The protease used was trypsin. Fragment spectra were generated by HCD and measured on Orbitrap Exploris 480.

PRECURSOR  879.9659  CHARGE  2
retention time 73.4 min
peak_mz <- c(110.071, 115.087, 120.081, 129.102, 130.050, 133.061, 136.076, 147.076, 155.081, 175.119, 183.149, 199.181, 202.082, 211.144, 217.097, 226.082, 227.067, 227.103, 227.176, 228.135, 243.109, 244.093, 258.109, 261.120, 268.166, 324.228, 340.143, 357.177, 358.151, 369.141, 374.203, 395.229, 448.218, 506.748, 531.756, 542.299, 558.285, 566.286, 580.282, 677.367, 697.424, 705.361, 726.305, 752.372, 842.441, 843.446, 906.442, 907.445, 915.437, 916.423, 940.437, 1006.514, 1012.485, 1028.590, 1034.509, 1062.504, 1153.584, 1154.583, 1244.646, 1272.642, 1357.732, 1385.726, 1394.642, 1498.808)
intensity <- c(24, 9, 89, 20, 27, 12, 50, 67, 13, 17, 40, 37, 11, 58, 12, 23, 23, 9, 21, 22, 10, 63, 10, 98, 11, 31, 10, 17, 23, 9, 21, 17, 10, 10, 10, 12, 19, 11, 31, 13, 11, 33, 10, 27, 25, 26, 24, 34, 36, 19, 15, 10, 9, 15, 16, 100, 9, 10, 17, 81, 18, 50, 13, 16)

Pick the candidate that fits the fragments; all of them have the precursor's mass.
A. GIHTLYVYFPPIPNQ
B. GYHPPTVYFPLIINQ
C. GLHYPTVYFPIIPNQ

Candidate B.

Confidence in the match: near certain, 99%
Fragment assignments:
1062.504 → b9
261.120 → y2
120.081 → imm(F)
1272.642 → b11
147.076 → y1
244.093 → y2-NH3
211.144 → internal-PL
136.076 → imm(Y)
1385.726 → b12
183.149 → internal-PL-CO
199.181 → internal-LI-CO
915.437 → b8
705.361 → internal-PPTVYF
580.282 → b10^2+
324.228 → internal-PLI
130.050 → y1-NH3
752.372 → b7
842.441 → y14-H2O^2+
110.071 → imm(H)
358.151 → b3
228.135 → internal-IN
227.176 → internal-LI
374.203 → y3
1357.732 → a12
395.229 → internal-PPTV
1244.646 → a11
357.177 → y3-NH3
1034.509 → a9
1498.808 → b13
697.424 → y6
243.109 → y2-H2O
531.756 → b9^2+
340.143 → b3-H2O